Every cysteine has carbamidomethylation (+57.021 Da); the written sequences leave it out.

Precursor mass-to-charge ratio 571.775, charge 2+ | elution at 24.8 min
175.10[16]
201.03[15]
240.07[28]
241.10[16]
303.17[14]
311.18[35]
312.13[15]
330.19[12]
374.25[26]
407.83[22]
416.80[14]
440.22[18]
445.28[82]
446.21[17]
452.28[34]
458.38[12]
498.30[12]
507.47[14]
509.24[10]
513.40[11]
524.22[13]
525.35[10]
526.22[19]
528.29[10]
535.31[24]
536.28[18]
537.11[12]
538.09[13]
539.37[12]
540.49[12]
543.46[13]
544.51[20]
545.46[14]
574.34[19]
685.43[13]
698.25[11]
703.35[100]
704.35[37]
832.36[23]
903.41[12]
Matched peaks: 175.10 (y1 +R); 303.17 (y2 +K); 374.25 (y3 +A); 445.28 (y4 +A); 574.34 (y5 +E); 703.35 (y6 +E); 832.36 (y7 +E); 416.80 (y7^2+); 903.41 (y8 +A); 452.28 (y8^2+); 240.07 (b2 +[Gln->pyro-Glu]-QQ); 311.18 (b3 +A); 440.22 (b4 +E); 698.25 (b6 +EE); 446.21 (y4 isotope); 704.35 (y6 isotope)
Sequence: [Gln->pyro-Glu]-QQAEEEAAKR
Certainty: 0.99
Intensity explained: 59%
Cleavages seen: 8 of 9
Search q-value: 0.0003
Species: Trypanosoma cruzi

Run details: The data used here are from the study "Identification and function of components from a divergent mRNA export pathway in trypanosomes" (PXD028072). Organism: Trypanosoma cruzi Dm28c. Recorded for this sample: strain: Dm28c; genotype: wild type. Digestion protease: trypsin. The measurements were made on LTQ Orbitrap XL ETD. Fragment m/z values are accurate only to about 0.5.